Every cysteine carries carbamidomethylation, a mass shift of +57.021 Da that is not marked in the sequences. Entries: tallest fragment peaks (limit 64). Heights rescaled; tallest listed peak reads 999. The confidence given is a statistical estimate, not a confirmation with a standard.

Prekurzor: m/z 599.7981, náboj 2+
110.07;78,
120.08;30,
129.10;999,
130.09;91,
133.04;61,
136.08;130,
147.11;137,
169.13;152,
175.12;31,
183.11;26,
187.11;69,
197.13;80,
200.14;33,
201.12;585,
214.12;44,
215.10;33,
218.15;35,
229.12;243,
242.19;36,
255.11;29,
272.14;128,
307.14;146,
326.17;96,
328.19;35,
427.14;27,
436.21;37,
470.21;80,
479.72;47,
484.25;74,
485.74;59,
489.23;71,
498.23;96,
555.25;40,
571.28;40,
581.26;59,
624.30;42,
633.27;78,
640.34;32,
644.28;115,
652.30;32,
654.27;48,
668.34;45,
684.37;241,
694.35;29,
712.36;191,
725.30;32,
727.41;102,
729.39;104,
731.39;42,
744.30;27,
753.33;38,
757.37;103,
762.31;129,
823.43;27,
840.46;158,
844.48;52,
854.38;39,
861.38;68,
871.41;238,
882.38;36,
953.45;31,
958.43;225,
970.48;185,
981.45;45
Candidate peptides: {"DIVNLCHEAK": "99%"}
Modifications: only the fixed ones | Elemental formula: C50H83N15O17S | Calculated monoisotopic mass: 1197.5812 Da | Matched intensity: 50% | Cleavages seen: 7 of 9 | Observed mass: 1197.582 Da | Order not fixed by the main ion series: D1-I2, H7-E8
Marked peaks:
110.07;78 <imm(H)>,
120.08;30 <?>,
129.10;999 <y1-H2O>,
130.09;91 <y1-NH3>,
133.04;61 <imm(C(cam))>,
136.08;130 <?>,
147.11;137 <y1>,
169.13;152 <?>,
175.12;31 <?>,
183.11;26 <?>,
187.11;69 <?>,
197.13;80 <?>,
200.14;33 <y2-H2O>,
201.12;585 <a2>,
214.12;44 <?>,
215.10;33 <?>,
218.15;35 <y2>,
229.12;243 <b2>,
242.19;36 <?>,
255.11;29 <?>,
272.14;128 <?>,
307.14;146 <?>,
326.17;96 <?>,
328.19;35 <b3>,
427.14;27 <int. CHE>,
436.21;37 <y7²⁺>,
470.21;80 <?>,
479.72;47 <?>,
484.25;74 <y4>,
485.74;59 <y8²⁺>,
489.23;71 <?>,
498.23;96 <?>,
555.25;40 <?>,
571.28;40 <?>,
581.26;59 <?>,
624.30;42 <?>,
633.27;78 <?>,
640.34;32 <?>,
644.28;115 <y5>,
652.30;32 <?>,
654.27;48 <?>,
668.34;45 <?>,
684.37;241 <?>,
694.35;29 <?>,
712.36;191 <?>,
725.30;32 <?>,
727.41;102 <?>,
729.39;104 <?>,
731.39;42 <?>,
744.30;27 <?>,
753.33;38 <?>,
757.37;103 <y6>,
762.31;129 <?>,
823.43;27 <?>,
840.46;158 <?>,
844.48;52 <?>,
854.38;39 <y7-NH3>,
861.38;68 <?>,
871.41;238 <y7>,
882.38;36 <?>,
953.45;31 <y8-NH3>,
958.43;225 <?>,
970.48;185 <y8>,
981.45;45 <b8>

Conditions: Proteins were proteolysed with trypsin. Data were collected with HCD fragmentation on Orbitrap Exploris 480.